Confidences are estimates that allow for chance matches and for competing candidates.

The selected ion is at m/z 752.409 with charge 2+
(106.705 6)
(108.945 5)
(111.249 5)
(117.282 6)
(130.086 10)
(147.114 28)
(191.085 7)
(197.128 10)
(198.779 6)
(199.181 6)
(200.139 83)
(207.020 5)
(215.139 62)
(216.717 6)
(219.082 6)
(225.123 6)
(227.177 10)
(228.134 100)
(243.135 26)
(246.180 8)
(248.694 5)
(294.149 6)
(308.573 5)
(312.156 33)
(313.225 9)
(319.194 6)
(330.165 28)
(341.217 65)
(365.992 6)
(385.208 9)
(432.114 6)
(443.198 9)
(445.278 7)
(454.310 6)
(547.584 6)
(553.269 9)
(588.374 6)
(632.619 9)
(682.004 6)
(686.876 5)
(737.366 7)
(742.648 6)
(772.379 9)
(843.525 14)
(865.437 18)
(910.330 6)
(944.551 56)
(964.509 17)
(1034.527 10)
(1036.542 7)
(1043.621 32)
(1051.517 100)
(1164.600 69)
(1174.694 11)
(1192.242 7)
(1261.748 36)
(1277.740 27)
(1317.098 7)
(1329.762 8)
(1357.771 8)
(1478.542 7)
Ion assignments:
  147.114 y1
  246.180 y2
  445.278 y4
  944.551 y8
  1043.621 y9
  243.135 b2
  330.165 b3
  130.086 y1-NH3
  1357.771 y12-NH3
  225.123 b2-H2O
  312.156 b3-H2O
  443.198 b4-H2O
  215.139 a2
Proposed peptide: ELSMVTELRAQVK [0.99]
Molecular formula: C64H114N18O21S
Protein's organism: Homo sapiens
Precursor neutral mass: 1502.803 Da

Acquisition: organism=Homo sapiens. Protein digestion was performed with trypsin. The experiment used HCD for fragmentation.